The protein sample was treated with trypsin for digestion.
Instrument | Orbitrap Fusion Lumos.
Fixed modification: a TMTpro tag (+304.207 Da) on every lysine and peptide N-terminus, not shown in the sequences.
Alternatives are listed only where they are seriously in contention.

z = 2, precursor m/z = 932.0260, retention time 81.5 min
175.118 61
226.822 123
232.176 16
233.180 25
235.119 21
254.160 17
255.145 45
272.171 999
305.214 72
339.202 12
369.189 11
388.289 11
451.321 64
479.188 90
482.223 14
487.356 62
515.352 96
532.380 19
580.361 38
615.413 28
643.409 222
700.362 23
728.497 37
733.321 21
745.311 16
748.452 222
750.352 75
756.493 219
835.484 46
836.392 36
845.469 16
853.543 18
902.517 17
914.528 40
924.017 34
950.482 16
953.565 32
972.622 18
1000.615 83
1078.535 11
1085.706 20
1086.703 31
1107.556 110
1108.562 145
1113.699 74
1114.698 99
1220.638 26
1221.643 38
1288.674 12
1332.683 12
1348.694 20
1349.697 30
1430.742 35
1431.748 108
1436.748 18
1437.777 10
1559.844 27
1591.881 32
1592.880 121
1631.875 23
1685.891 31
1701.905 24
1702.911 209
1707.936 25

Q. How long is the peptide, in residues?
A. It has 13 residues.

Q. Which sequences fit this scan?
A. PIQLPFIPHEDPR
Confidence: 0.99

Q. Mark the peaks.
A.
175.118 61 y1
226.822 123 ?
232.176 16 ?
233.180 25 ?
235.119 21 int(PH)
254.160 17 y2-H2O
255.145 45 y2-NH3
272.171 999 y2
305.214 72 tag ion
339.202 12 int(QLP)
369.189 11 y3-H2O
388.289 11 ?
451.321 64 ?
479.188 90 int(PHED)
482.223 14 ?
487.356 62 a2
515.352 96 b2
532.380 19 ?
580.361 38 ?
615.413 28 a3
643.409 222 b3
700.362 23 ?
728.497 37 a4
733.321 21 y6-NH3
745.311 16 ?
748.452 222 ?
750.352 75 y6
756.493 219 b4
835.484 46 ?
836.392 36 ?
845.469 16 ?
853.543 18 b5
902.517 17 ?
914.528 40 ?
924.017 34 ?
950.482 16 ?
953.565 32 ?
972.622 18 a6
1000.615 83 b6
1078.535 11 ?
1085.706 20 a7
1086.703 31 ?
1107.556 110 y9
1108.562 145 y9 isotope
1113.699 74 b7
1114.698 99 b7 isotope
1220.638 26 y10
1221.643 38 y10 isotope
1288.674 12 ?
1332.683 12 ?
1348.694 20 y11
1349.697 30 y11 isotope
1430.742 35 ?
1431.748 108 ?
1436.748 18 ?
1437.777 10 ?
1559.844 27 ?
1591.881 32 b11
1592.880 121 ?
1631.875 23 ?
1685.891 31 ?
1701.905 24 ?
1702.911 209 ?
1707.936 25 ?

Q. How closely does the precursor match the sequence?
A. Since the calculated m/z is 932.0260, the error works out to 0.0 ppm.

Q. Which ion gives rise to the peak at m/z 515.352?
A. m/z 515.352 represents b2, namely the first 2 residues (PI), charge 1+.

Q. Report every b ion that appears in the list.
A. b2, b3, b4, b5, b6, b7 and b11.

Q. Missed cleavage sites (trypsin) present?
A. Zero.